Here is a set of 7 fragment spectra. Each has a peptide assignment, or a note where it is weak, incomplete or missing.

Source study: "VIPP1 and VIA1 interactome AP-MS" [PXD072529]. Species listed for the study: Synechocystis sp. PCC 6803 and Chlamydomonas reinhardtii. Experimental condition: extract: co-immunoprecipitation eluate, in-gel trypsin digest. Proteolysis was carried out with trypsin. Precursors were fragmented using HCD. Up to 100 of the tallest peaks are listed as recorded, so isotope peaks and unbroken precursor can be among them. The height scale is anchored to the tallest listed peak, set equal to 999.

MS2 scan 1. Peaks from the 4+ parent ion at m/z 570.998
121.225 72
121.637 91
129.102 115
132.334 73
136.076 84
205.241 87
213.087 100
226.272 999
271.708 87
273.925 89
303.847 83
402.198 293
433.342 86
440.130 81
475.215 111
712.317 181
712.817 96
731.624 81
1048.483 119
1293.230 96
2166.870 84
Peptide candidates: {"KGTDPEDDPDYVDDKFC[Carbamidomethyl]HK": 0.60}
Marked peaks: 129.10 [y1-H2O], 136.08 [immonium Y], 402.20 [b4], 475.22 [y7^2], 712.32 [y11^2], 712.82 [y11^2+i], 1048.48 [y8]

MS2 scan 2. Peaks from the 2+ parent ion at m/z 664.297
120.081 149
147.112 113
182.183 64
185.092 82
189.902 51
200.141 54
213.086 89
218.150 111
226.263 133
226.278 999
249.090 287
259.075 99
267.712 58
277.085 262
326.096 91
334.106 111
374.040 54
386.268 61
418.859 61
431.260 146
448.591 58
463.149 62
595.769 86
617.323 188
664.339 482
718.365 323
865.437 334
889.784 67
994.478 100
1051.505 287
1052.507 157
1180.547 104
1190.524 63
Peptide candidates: {"M[Oxidation]EGEFTADNVAK": 0.99}
Formula: C55H86N14O22S
Calculated mass: 1326.5762 Da
Marked peaks: 120.08 [immonium F], 147.11 [y1], 213.09 [b2-CH4SO], 218.15 [y2], 249.09 [a2], 259.08 [b2-H2O], 277.09 [b2], 334.11 [b3], 431.26 [y4], 463.15 [b4], 617.32 [y6], 718.37 [y7], 865.44 [y8], 994.48 [y9], 1051.51 [y10], 1052.51 [y10+i], 1180.55 [y11]

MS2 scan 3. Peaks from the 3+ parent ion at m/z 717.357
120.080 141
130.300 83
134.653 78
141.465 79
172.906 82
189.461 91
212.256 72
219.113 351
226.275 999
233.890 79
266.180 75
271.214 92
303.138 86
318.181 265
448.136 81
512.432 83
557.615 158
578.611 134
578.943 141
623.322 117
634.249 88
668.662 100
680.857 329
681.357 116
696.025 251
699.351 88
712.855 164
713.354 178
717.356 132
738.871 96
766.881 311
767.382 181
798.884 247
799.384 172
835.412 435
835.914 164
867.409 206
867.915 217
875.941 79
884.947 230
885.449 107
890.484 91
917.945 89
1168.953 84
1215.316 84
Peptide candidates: {"FAVVHGDGPRPNISFFSM[Oxidation]R": 0.90}
Formula: C97H144N28O26S
Calculated mass: 2149.0527 Da
Marked peaks: 120.08 [immonium F], 219.11 [b2], 318.18 [b3], 680.86 [b13^2], 681.36 [b13^2+i], 696.03 [prec-CH4SO^3], 712.86 [y12^2], 713.35 [y12^2+i], 717.36 [prec^3], 766.88 [y14-CH4SO^2], 767.38 [y14-CH4SO^2+i], 798.88 [y14^2], 799.38 [y14^2+i], 835.41 [y15-CH4SO^2], 835.91 [y15-CH4SO^2+i], 867.41 [y15^2], 867.92 [y15^2+i]

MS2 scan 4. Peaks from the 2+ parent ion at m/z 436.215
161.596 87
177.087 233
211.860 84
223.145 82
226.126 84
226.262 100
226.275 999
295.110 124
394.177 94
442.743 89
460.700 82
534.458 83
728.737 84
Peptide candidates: {"FM[Oxidation]VTSISA": 0.90}
Formula: C38H62N8O13S
Calculated mass: 870.4157 Da
Marked peaks: 177.09 [y2], 295.11 [b2], 394.18 [b3]

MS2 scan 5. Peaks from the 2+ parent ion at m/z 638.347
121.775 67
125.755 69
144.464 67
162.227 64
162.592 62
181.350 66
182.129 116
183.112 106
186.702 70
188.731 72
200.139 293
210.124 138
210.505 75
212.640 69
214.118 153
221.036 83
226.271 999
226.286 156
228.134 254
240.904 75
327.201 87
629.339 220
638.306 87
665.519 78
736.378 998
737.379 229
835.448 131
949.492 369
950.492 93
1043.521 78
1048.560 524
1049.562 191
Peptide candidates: {"QVVNVPSFMVR": 0.90}
Formula: C57H94N16O15S
Calculated mass: 1274.6805 Da
Marked peaks: 200.14 [a2], 210.12 [b2-H2O], 214.12 [int. VN], 228.13 [b2], 327.20 [b3], 629.34 [prec-H2O^2], 736.38 [y6], 737.38 [y6+i], 835.45 [y7], 949.49 [y8], 950.49 [y8+i], 1048.56 [y9], 1049.56 [y9+i]

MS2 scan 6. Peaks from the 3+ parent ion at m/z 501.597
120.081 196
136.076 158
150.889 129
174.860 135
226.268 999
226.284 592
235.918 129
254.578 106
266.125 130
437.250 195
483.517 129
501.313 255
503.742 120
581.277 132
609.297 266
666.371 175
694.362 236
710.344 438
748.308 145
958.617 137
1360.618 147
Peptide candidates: {"AGHPAFLVTGDVYR": 0.90}
Formula: C69H103N19O19
Calculated mass: 1501.7678 Da
Marked peaks: 120.08 [immonium F], 136.08 [immonium Y], 266.13 [b3], 437.25 [y3], 581.28 [b6], 609.30 [y5], 666.37 [a7], 694.36 [b7], 710.34 [y6]

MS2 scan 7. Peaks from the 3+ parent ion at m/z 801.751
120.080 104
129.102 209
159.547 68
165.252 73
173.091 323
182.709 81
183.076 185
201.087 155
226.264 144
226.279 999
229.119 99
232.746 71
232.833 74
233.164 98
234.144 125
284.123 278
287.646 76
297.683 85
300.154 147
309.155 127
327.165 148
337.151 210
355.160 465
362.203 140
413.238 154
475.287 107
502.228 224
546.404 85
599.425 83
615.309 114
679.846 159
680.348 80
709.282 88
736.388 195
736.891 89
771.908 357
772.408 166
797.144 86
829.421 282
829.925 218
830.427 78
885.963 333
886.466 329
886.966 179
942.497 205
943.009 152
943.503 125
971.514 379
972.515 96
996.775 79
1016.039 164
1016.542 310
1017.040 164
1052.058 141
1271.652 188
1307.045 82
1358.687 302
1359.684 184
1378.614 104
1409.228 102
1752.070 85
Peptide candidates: {"EATAFLLDALSGDKPEQAALQSK": 0.99}
Formula: C105H171N27O37
Calculated mass: 2402.2329 Da
Marked peaks: 120.08 [immonium F], 129.10 [y1-H2O], 173.09 [a2], 183.08 [b2-H2O], 201.09 [b2], 229.12 [int. LD], 234.14 [y2], 284.12 [b3-H2O], 300.15 [int. LDA], 355.16 [b4-H2O], 362.20 [y3], 413.24 [int. LLDA], 475.29 [y4], 502.23 [b5-H2O], 615.31 [b6-H2O], 679.85 [y13^2], 680.35 [y13^2+i], 736.39 [y14^2], 736.89 [y14^2+i], 771.91 [y15^2], 772.41 [y15^2+i], 829.42 [y16^2], 829.93 [y16^2+i], 830.43 [y16^2+2i], 885.96 [y17^2], 886.47 [y17^2+i], 886.97 [y17^2+2i], 942.50 [y18^2], 971.51 [y9], 972.52 [y9+i], 1016.04 [y19^2], 1016.54 [y19^2+i], 1017.04 [y19^2+2i], 1271.65 [y12], 1358.69 [y13], 1359.68 [y13+i]